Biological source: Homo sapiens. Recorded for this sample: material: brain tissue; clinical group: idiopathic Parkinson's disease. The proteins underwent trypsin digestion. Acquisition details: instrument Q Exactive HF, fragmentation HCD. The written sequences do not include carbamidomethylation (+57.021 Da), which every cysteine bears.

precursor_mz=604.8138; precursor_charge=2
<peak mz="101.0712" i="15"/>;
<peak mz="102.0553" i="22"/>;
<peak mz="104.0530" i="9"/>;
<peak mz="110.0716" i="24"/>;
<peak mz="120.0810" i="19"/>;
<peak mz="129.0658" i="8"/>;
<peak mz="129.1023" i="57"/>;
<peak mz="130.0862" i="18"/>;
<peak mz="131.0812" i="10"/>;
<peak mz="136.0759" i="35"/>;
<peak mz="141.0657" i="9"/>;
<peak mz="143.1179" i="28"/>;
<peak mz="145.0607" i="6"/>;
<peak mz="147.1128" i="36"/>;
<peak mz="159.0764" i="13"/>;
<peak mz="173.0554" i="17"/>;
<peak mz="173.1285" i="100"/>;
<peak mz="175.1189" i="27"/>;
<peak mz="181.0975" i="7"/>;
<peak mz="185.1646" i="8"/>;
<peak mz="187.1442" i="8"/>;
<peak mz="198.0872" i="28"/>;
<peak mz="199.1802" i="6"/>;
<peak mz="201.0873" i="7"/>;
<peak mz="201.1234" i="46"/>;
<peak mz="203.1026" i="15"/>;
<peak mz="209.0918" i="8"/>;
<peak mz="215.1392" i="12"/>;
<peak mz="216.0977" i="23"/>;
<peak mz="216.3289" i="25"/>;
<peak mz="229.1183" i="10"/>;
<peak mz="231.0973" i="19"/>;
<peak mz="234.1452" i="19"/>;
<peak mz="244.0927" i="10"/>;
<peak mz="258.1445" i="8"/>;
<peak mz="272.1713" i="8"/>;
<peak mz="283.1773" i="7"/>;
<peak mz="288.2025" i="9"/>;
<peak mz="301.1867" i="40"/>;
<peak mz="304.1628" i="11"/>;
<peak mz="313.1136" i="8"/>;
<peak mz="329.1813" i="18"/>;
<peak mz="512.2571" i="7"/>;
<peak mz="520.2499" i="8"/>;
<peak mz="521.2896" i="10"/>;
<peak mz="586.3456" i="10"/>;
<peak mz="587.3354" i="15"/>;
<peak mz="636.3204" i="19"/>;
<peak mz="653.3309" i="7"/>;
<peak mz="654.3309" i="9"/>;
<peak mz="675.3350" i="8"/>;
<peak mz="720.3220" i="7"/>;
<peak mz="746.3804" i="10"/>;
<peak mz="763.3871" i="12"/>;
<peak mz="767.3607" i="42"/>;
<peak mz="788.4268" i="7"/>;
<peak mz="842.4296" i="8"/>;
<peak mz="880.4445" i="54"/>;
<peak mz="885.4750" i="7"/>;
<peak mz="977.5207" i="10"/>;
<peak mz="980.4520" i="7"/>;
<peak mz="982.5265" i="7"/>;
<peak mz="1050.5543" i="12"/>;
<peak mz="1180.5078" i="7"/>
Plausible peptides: {"ASGIIMDSSISK": 0.99}
PTMs: none
Backbone bonds with an ion: 8 of 11
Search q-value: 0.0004
Precursor neutral mass: 1207.613 Da
Peptide ends: one end was not made by the enzyme
Order not shown by the fragments: A1-S2, S8-I10
Peak labels: 104.0530 = immonium M | 129.1023 = y1-18 | 130.0862 = y1-17 | 131.0812 = a2 | 141.0657 = b2-18 | 147.1128 = y1 | 159.0764 = b2 | 198.0872 = b3-18 | 216.0977 = b3 | 234.1452 = y2 | 258.1445 = int. SGI | 301.1867 = a4 | 329.1813 = b4 | 521.2896 = y5 | 636.3204 = y6 | 767.3607 = y7 | 880.4445 = y8 | 1050.5543 = y10